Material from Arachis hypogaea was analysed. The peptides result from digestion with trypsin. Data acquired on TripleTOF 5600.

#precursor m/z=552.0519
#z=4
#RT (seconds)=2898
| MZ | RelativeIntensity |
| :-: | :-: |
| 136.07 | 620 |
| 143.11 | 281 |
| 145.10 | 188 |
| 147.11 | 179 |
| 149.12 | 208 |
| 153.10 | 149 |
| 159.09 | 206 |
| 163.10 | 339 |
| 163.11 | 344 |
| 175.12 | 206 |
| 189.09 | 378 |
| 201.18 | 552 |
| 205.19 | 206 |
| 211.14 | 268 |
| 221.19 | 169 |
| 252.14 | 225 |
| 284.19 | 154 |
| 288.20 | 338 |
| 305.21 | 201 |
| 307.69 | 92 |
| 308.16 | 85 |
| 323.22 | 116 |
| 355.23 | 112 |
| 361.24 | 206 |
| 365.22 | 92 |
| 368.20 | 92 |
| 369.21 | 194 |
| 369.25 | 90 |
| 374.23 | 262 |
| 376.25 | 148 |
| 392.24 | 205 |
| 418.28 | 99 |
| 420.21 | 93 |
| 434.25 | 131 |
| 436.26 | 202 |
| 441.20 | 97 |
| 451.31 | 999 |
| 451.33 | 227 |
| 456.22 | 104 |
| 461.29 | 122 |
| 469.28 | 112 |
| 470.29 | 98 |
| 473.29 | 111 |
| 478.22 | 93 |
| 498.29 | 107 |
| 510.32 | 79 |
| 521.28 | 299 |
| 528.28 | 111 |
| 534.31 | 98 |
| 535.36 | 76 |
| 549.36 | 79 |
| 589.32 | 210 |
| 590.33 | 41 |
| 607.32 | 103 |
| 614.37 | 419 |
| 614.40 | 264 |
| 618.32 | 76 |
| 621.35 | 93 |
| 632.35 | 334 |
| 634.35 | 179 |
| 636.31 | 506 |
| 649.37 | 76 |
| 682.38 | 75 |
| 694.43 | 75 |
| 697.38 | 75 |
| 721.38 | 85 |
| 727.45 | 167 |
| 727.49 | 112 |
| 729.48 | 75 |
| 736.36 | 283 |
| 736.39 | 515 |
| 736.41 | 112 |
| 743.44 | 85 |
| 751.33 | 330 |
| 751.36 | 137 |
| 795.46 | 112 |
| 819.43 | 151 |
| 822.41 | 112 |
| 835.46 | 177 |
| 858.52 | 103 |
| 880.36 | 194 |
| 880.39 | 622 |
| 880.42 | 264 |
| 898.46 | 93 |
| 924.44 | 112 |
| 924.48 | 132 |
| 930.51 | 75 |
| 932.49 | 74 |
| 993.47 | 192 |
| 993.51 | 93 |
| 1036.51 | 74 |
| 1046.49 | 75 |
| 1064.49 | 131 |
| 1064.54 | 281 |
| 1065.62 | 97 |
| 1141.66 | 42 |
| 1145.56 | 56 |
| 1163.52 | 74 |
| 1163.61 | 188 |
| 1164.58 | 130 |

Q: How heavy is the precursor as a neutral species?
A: The m/z less the proton mass (1.00728), all multiplied by 4, is 2204.178 Da.

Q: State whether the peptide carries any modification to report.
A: Yes, it carries an iTRAQ 8-plex tag on the N-terminus, deamidation on N4 and an iTRAQ 8-plex tag on K14.

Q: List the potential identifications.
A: (itraq8)-SEDN(deam)EIAVIAMLYK(itraq8)
Conf.: 99%
Lower-ranked matches: none close

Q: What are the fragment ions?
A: {"imm. Y": 136.07, "y2++": 307.69, "b1": 392.24, "y1": 451.31, "b2": 521.28, "y2": 614.37, "b3-H2O": 618.32, "b3": 636.31, "y3": 727.45, "b4": 751.33, "y4": 858.52, "b5": 880.39, "y13-H2O++": 898.46, "b6": 993.47, "b7-H2O": 1046.49, "b7": 1064.49, "b8-H2O": 1145.56}

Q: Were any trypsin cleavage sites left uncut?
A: Count: 0.